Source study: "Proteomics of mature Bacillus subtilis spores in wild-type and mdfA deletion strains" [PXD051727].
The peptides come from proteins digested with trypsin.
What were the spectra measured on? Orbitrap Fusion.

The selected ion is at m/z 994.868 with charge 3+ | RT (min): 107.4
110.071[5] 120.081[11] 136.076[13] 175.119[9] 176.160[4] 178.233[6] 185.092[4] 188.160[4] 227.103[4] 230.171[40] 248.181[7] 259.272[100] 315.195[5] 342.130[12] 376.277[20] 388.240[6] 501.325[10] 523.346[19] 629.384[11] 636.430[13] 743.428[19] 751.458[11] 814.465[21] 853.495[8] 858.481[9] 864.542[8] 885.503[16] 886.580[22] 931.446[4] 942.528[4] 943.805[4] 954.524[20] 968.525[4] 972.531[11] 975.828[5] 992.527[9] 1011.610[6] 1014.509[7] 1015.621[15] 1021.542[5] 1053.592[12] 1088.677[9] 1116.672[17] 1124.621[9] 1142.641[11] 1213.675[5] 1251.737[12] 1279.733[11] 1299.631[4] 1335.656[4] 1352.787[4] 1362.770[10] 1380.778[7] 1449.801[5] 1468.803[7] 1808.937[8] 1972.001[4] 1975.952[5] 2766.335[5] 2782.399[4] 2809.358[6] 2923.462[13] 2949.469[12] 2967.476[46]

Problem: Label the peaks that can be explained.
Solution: 230.171 [tag ion]; 886.580 [b4]; 376.277 [y1]; 523.346 [y2]; 1116.672 [b6]; 1015.621 [b5]; 636.430 [y3]; 136.076 [Imm-Y]; 1251.737 [a7]; 342.130 [int PED]; 120.081 [Imm-F]; 1279.733 [b7]; 751.458 [y4]; 1362.770 [b8-H2O]; 1088.677 [a6]; 1808.937 [b12]; 864.542 [y5]; 1380.778 [b8]; 1011.610 [y6]; 1449.801 [b9-H2O]; 1972.001 [b13]; 1352.787 [a8]

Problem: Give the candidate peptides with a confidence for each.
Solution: [TMT6plex]-LK[TMT6plex]ADETYTSPEDYFLDIFK[TMT6plex]
Confidence: near certain